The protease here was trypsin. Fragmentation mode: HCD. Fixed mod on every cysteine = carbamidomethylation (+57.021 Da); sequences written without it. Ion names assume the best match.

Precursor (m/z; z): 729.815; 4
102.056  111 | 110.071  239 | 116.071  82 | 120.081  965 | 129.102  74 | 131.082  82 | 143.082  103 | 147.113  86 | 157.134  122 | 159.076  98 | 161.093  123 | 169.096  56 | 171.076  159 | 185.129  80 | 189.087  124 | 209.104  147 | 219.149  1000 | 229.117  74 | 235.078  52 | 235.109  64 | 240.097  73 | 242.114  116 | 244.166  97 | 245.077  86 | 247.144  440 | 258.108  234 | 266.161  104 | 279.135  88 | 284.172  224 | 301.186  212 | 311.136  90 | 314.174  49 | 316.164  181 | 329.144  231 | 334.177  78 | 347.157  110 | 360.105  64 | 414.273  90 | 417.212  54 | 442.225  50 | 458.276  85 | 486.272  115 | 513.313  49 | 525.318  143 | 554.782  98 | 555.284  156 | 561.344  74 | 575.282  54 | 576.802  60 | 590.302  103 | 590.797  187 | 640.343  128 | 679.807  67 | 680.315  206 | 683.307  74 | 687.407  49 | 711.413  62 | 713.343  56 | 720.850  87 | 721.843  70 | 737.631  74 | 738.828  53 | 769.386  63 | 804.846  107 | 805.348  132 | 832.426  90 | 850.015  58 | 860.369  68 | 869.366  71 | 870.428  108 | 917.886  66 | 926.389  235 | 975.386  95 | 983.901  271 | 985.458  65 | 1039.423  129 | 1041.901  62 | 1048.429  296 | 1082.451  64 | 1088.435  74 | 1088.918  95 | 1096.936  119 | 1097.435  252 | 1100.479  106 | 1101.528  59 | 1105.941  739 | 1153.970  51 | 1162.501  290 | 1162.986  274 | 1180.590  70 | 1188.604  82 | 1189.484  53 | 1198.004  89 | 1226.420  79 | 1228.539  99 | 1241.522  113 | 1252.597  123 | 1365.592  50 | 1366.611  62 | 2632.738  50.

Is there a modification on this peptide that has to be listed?
Modifications to report: none.

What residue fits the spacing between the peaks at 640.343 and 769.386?
The residue mass of glutamate (E) is 129.043, which matches the gap of 129.043.

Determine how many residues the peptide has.
A total of 25 residues.

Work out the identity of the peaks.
{"219.149": "a2", "120.081": "imm. F", "1105.941": "y18++", "247.144": "b2", "1048.429": "y17++", "983.901": "y16++", "1097.435": "y18-NH3++", "110.071": "imm. H", "926.389": "y15++", "284.172": "y2", "316.164": "b3-H2O", "171.076": "int(ST-H2O)", "525.318": "y4", "805.348": "y13++ isotope", "1039.423": "y17-H2O++", "640.343": "y5", "189.087": "int(ST)", "161.093": "int(ST-CO)", "157.134": "int(AI-CO)", "1096.936": "y18-H2O++", "1241.522": "y21++", "102.056": "imm. E", "347.157": "int(STSA)", "870.428": "y7", "804.846": "y13++", "1100.479": "y9", "266.161": "y2-H2O", "1228.539": "y10", "159.076": "int(SA)", "975.386": "y16-NH3++", "1198.004": "y20++", "147.113": "y1", "245.077": "int(DE)", "131.082": "int(SA-CO)", "185.129": "int(AI)", "334.177": "b3", "737.631": "y18+++", "683.307": "y11++", "229.117": "int(ID)", "129.102": "y1-H2O", "869.366": "y14++", "860.369": "y14-H2O++", "917.886": "y15-NH3++", "985.458": "y8", "235.109": "int(FS)", "360.105": "int(DED)", "769.386": "y6", "575.282": "b6-H2O", "417.212": "b4-H2O", "1189.484": "y20-NH3++", "738.828": "y12-H2O++", "1153.970": "y19-NH3++", "1365.592": "y11"}

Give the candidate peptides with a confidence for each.
VFSTSAIDEDNENEHQDDTEDQIHK, probability 0.99